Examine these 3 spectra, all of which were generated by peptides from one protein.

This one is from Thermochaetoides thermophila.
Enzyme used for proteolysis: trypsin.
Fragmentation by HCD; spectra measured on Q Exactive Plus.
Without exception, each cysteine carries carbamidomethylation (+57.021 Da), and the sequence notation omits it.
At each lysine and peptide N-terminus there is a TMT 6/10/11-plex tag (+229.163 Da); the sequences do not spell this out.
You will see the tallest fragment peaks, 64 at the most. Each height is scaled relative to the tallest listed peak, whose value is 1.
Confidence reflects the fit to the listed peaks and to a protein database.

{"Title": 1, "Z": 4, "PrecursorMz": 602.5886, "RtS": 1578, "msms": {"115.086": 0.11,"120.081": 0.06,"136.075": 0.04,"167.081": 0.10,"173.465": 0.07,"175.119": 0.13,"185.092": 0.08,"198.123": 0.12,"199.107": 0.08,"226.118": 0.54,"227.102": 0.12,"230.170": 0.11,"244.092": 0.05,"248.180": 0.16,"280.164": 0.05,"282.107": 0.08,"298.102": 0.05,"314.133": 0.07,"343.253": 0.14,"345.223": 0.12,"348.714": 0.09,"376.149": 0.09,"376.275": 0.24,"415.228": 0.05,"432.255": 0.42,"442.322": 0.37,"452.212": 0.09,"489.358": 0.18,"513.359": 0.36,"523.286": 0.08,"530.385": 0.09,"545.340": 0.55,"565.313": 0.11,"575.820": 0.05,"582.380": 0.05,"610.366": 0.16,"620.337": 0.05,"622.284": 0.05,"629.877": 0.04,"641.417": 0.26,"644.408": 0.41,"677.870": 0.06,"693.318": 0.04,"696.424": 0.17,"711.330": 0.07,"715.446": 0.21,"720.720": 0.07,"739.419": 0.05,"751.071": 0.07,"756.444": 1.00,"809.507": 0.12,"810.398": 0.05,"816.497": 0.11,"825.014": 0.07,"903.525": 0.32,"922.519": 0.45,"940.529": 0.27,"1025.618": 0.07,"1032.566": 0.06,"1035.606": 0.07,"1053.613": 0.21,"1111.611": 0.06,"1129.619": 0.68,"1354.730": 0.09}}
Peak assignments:
167.081,int PS-H2O
175.119,y1
185.092,int PS
198.123,int PQ-CO
199.107,int PE-CO
226.118,int PQ
227.102,int PE
230.170,tag ion
244.092,int QD
314.133,int PES
343.253,b1
345.223,y3
415.228,y4-NH3
432.255,y4
442.322,b2
452.212,int PQPE
513.359,b3
523.286,int PSIPQ
545.340,y5
565.313,y11(2+)
620.337,y12-H2O(2+)
641.417,b4
644.408,y6
677.870,y13(2+)
715.446,y7
739.419,b5-NH3
756.444,b5
816.497,y8
903.525,y9
922.519,b7-H2O
940.529,b7
1025.618,a8
1032.566,y10
1035.606,b8-H2O
1053.613,b8
1111.611,y11-H2O
1129.619,y11
1354.730,y13
Candidate: LVAQDPSIPQPESTAVISGIR (confidence 0.99)

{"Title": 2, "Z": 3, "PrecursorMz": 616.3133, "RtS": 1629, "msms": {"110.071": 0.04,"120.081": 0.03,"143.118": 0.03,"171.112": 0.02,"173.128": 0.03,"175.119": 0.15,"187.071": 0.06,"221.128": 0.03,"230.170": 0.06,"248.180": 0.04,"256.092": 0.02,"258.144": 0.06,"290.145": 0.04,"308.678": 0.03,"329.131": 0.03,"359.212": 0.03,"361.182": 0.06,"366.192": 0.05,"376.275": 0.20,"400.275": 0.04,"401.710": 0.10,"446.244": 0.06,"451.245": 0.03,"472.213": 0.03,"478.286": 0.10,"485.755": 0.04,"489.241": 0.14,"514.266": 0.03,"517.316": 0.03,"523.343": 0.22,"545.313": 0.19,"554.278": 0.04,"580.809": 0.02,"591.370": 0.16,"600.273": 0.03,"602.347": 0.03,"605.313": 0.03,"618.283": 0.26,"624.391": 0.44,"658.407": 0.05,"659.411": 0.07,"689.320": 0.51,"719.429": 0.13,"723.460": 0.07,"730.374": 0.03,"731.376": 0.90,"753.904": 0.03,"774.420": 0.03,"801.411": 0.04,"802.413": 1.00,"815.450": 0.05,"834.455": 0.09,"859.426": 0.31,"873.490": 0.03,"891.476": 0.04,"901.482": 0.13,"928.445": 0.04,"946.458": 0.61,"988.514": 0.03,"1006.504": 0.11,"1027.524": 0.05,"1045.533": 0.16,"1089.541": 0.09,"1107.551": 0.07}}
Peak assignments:
143.118,int VA-CO
171.112,int VA
175.119,y1
187.071,int AD
230.170,tag ion
258.144,int SVA
290.145,y2
359.212,b1
361.182,y3
401.710,y7(2+)
446.244,b2
472.213,y4-NH3
489.241,y4
514.266,y10-H2O(2+)
517.316,a3
545.313,b3
600.273,y5-H2O
618.283,y5
689.320,y6
731.376,b5
774.420,a6
802.413,b6
859.426,y8
873.490,a7
901.482,b7
928.445,y9-H2O
946.458,y9
988.514,b8
1027.524,b9-H2O
1045.533,b9
Candidate: ESVADAVSGLAEQADR (confidence 0.99)

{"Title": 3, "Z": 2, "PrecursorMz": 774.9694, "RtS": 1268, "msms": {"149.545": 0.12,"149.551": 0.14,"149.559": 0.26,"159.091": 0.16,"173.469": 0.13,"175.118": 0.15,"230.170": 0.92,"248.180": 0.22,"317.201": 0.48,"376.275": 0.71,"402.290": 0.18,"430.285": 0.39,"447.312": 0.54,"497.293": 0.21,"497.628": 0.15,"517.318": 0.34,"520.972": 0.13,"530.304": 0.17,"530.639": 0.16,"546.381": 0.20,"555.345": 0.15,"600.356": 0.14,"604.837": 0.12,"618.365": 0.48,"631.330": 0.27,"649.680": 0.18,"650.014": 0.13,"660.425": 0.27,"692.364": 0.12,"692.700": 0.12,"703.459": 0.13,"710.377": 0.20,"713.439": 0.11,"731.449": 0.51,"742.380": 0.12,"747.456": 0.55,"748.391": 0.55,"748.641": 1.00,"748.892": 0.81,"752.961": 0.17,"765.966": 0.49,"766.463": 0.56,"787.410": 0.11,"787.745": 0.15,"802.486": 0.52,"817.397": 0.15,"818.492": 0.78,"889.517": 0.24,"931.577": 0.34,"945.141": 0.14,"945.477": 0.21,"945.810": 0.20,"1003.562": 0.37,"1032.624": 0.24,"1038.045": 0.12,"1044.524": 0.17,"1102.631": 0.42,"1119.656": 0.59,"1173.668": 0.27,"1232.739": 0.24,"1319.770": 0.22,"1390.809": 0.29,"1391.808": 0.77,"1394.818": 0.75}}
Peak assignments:
230.170,tag ion
317.201,b1
376.275,y1
402.290,a2
430.285,b2
447.312,y2
517.318,b3
546.381,y3
600.356,b4-H2O
618.365,b4
660.425,y4
703.459,a5
713.439,b5-H2O
731.449,b5
747.456,y5
765.966,prec-H2O(2+)
766.463,prec-NH3(2+)
802.486,b6
818.492,y6
889.517,b7
931.577,y7
1003.562,b8
1032.624,y8
1102.631,b9
1119.656,y9
1173.668,b10
1232.739,y10
Candidate: SISTLASNVAK (confidence 0.99)

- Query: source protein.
  EDC4-like protein pdc1 beta-propeller domain-containing protein (CTHT_0007720, G0RYS4, Chaetomium thermophilum).